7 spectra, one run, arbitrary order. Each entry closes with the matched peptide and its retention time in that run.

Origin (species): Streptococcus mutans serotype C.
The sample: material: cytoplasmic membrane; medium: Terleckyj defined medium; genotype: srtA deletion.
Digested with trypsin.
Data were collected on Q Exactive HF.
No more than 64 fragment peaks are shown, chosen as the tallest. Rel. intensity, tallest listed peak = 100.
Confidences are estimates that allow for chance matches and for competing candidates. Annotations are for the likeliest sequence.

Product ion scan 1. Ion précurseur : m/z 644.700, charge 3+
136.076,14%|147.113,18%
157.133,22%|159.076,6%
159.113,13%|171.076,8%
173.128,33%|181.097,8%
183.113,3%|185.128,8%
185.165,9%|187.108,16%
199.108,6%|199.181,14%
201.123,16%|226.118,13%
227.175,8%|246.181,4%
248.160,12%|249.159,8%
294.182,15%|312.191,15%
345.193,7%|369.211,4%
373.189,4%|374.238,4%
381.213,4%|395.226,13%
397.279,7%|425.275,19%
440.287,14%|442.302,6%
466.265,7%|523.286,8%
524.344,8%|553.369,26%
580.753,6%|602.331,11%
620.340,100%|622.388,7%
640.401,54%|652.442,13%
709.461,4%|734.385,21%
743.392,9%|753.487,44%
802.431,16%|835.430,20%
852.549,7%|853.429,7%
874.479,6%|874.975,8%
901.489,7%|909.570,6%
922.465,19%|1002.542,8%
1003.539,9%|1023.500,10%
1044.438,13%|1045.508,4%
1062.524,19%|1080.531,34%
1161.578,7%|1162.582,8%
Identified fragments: 620.34 y6; 640.40 b6; 753.49 b7; 1080.53 y11; 173.13 a2; 734.39 y7; 835.43 y8; 1062.52 y11-H2O; 922.47 y9; 425.28 int PTIL; 147.11 y1; 802.43 y16²⁺; 201.12 b2; 312.19 b3-NH3; 440.29 int KPTI; 199.18 int IL-CO; 226.12 int PGA; 395.23 y3; 248.16 y2; 602.33 y6-H2O; 1023.50 y10; 227.18 int IL; 523.29 y5; 1162.58 y12-NH3; 181.10 int PT-H2O; 524.34 int PTILV; 852.55 b8; 622.39 b6-H2O; 1161.58 y12-H2O; 466.27 y4; 159.08 int GT; 199.11 int PT; 909.57 b9; 373.19 int PGAF; 183.11 b2-H2O
Sequence: TVKPTILVGTSTNPGAFTK
Chance of being right: 99%
Recorded at 56.8 min

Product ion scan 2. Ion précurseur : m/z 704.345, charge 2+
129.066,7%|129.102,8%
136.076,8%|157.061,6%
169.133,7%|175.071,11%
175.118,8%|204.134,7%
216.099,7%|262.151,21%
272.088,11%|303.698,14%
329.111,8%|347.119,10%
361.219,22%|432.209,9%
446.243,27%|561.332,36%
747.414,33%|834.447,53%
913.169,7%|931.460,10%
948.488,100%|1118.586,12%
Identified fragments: 948.49 y8; 834.45 y7; 561.33 y5; 747.41 y6; 361.22 y3; 262.15 y2; 1118.59 y10; 272.09 b3-H2O; 175.07 b2; 347.12 b4; 931.46 y8-NH3; 175.12 y1; 329.11 b4-H2O; 157.06 b2-H2O
Sequence: SSDGLNSWTVVSR
Chance of being right: 99%
Recorded at 60.8 min

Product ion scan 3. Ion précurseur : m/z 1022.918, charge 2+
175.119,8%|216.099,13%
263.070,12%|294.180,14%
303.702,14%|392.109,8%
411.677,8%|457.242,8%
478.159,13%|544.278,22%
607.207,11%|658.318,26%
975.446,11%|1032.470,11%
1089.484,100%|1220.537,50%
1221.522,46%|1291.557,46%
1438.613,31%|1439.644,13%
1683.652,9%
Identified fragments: 1089.48 y10; 1220.54 y11; 1291.56 y12; 1438.61 y13; 658.32 y5; 544.28 y4; 294.18 y2; 216.10 b2; 478.16 b4; 263.07 int M[+15.9949]D; 1032.47 y9; 607.21 b5; 975.45 y8; 457.24 y3
Sequence: TNM[+15.9949]DEFAMGGSTENSYFK
Chance of being right: 99%
Recorded at 69.1 min

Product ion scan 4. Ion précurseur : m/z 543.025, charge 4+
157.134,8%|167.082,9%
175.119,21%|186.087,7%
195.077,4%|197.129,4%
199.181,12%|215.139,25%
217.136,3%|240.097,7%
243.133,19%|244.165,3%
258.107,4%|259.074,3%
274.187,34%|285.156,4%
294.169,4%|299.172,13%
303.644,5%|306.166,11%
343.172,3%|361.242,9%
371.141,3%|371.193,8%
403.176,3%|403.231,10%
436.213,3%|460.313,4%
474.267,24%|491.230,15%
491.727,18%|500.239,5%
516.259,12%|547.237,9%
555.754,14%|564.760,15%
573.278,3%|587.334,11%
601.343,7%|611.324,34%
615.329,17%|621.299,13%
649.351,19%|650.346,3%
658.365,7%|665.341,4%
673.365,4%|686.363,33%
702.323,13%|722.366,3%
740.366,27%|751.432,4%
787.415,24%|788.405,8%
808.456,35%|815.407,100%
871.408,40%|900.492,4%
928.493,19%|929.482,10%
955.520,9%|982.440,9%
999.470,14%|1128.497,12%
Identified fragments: 815.41 b7; 871.41 y7; 274.19 y2; 611.32 y5; 686.36 b6; 740.37 y6; 215.14 int EI-CO; 474.27 y4; 787.42 a7; 175.12 y1; 928.49 b8; 243.13 int EI; 491.73 y8-NH3²⁺; 615.33 b5; 491.23 y8-H2O²⁺; 564.76 y9²⁺; 555.75 y9-H2O²⁺; 999.47 y8; 621.30 y10²⁺; 516.26 b4; 1128.50 y9; 306.17 y5²⁺; 587.33 a5; 403.23 y3; 982.44 y8-NH3; 371.19 int LEQ; 240.10 int EQ-H2O; 500.24 y8²⁺; 258.11 int EQ; 900.49 a8; 436.21 y7²⁺; 722.37 y6-H2O; 403.18 int MRD; 217.14 a2
Sequence: IMRDVAEILEQMEHAEVR
Chance of being right: 99%
Recorded at 98.0 min

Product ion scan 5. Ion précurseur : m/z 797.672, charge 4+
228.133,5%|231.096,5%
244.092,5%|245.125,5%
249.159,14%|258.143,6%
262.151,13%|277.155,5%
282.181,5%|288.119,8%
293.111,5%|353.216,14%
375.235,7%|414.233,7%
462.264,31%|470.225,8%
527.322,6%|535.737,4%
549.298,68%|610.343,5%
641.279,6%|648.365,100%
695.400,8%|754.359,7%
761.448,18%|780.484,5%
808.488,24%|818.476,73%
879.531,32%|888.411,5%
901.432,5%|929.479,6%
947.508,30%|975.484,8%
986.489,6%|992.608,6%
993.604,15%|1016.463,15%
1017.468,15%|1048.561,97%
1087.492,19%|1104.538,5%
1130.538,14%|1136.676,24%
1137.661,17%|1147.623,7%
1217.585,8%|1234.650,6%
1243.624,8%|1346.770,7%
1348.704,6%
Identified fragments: 648.37 y6; 1048.56 y10; 818.48 y8; 549.30 y5; 879.53 b9; 462.26 y4; 947.51 y9; 808.49 b8; 1136.68 b12; 761.45 y7; 353.22 int PAIA; 262.15 y2; 695.40 b7; 470.23 int PLGSD; 288.12 int TEG; 375.24 y3; 414.23 int KVGE; 1147.62 y11; 527.32 b5; 992.61 b10; 1234.65 y12; 1348.70 y13; 258.14 int IGS; 245.13 y2-NH3; 282.18 int PAI; 231.10 int TE
Sequence: IKVGEPAIAIGSPLGSDYANSVTEGIVSSLSR
Chance of being right: 90%
Recorded at 119.2 min

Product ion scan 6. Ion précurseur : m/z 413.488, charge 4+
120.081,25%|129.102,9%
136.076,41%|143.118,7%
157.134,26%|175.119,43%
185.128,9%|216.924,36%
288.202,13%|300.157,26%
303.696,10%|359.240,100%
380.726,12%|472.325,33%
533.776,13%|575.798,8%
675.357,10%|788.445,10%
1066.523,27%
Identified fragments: 359.24 y3; 175.12 y1; 136.08 imm. Y; 472.33 y4; 1066.52 b8; 157.13 int IA-CO; 120.08 imm. F; 533.78 b8²⁺; 288.20 y2; 675.36 b5; 788.45 b6; 185.13 int IA
Sequence: KRFDQIYDLIAIR
Chance of being right: 99%
Recorded at 79.2 min

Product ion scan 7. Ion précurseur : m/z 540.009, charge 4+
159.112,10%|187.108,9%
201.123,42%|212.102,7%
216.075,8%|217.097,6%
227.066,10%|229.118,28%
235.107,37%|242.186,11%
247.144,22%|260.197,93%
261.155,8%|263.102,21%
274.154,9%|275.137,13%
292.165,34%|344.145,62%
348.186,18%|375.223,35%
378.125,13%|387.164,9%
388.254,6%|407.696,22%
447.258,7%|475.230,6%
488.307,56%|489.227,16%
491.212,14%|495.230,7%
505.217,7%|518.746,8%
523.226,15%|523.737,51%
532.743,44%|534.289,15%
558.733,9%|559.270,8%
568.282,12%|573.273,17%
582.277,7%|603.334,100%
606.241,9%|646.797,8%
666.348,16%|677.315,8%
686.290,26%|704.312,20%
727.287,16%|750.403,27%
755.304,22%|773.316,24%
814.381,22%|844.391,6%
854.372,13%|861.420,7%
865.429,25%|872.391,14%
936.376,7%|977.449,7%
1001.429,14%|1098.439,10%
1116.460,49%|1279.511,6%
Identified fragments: 603.33 y5; 260.20 y2; 344.15 int VED; 488.31 y4; 523.74 b9-H2O²⁺; 532.74 b9²⁺; 201.12 int VE-CO; 235.11 int DF-CO; 375.22 y3; 292.17 b2; 229.12 int VE; 750.40 y6; 686.29 int PNSSHY; 865.43 y7; 407.70 b7²⁺; 814.38 b7; 263.10 int DF; 704.31 b12²⁺; 489.23 b8²⁺; 523.23 int PNSSH; 491.21 int VEDF; 275.14 b2-NH3; 242.19 y2-H2O; 159.11 int SV-CO; 187.11 int SV; 274.15 b2-H2O; 646.80 b11²⁺; 977.45 b8; 212.10 int PN; 582.28 b10²⁺
Sequence: KYPNSSHYSVEDFDLDIK
Chance of being right: 99%
Recorded at 62.4 min